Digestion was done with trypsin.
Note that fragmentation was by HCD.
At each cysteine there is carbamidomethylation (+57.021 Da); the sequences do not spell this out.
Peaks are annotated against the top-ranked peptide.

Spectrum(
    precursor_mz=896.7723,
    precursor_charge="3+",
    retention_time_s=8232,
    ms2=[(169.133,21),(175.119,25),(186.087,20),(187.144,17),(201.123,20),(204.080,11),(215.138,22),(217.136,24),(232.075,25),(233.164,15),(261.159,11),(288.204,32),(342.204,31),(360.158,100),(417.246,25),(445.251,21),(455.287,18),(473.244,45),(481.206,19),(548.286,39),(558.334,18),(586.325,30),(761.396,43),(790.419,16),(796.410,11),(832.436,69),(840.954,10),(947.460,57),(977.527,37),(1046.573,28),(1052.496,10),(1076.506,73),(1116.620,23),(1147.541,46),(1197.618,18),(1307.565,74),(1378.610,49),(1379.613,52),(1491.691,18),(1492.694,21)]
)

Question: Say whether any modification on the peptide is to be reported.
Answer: No reportable modification.

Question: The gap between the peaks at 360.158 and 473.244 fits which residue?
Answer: Measured gap 113.086 versus residue mass 113.084: a match to leucine or isoleucine (L/I).

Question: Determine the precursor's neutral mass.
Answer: 2687.295 Da = 3 × (m/z − 1.00728).

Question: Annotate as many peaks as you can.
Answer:
  175.119 y1+
  186.087 internal AN
  187.144 internal TL-CO
  204.080 internal AC-CO
  215.138 internal TL
  217.136 a2+
  232.075 internal AC
  288.204 y2+
  342.204 internal DLL
  360.158 b3+
  417.246 y3+
  445.251 a4+
  473.244 b4+
  548.286 y4+
  558.334 a5+
  586.325 b5+
  761.396 y6+
  832.436 y7+
  947.460 y8+
  1076.506 y9+
  1147.541 y10+
  1197.618 b11+
  1307.565 y11+
  1378.610 y12+
  1379.613 y12+ 13C
  1491.691 y13+
  1492.694 y13+ 13C

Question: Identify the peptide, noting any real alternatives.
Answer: LMDLLPENGTLLACAEDANVMELR
Probability: 0.99